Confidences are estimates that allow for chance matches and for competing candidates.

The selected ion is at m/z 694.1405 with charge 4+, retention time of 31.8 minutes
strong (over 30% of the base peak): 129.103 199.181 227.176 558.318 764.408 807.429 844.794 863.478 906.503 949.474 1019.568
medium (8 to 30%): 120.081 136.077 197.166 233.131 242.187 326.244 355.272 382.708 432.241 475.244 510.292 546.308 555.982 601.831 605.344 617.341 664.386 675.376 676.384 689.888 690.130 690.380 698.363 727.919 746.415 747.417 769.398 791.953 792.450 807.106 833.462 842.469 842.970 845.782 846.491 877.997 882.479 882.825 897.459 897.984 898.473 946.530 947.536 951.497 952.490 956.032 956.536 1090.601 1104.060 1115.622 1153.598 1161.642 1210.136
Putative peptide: KIIIVDTTLRDGEQTAGVVFANREK, probability 99%
Elemental formula: C121H205N35O39
Theoretical neutral mass: 2772.5134 Da
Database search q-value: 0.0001
From protein: Homocitrate synthase (nifV, A0A6N7IQ17)
Position in protein: 12-36
Observed mass: 2772.533 Da
Peak labels:
mz,ion
120.081,imm(F)
129.103,y1-H2O
199.181,int. II-CO
227.176,int. II
242.187,b2
326.244,int. IIV
355.272,b3
382.708,y6(2+)
432.241,y7(2+)
510.292,y9(2+)
546.308,y4
617.341,y5
689.888,parent-NH3(4+)
727.919,b13(2+)
764.408,y6
769.398,y21(3+)
791.953,b14(2+)
792.450,b14(2+) M+1
807.106,y22(3+)
833.462,b23(3+)
842.469,b15(2+)
842.970,b15(2+) M+1
844.794,y23(3+)
863.478,y7
877.997,b16(2+)
882.479,y24(3+)
897.984,b17-NH3(2+)
906.503,b17(2+)
947.536,b18-NH3(2+)
956.032,b18(2+)
956.536,b18(2+) M+1
1019.568,y9
1090.601,y10
1104.060,y20(2+)
1153.598,y21(2+)
1210.136,y22(2+)

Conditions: In terms of species, the sample is from Desulfofundulus sp. TPOSR. Recorded for this sample: strain: TPOSR (DSM 110707); genome: GCF_011393055.1; material: cells; treatment: lactate (20 mM) as electron donor; time: mid-exponential phase. Protease: trypsin. Mass spectrometer Orbitrap Exploris 480, fragmentation HCD.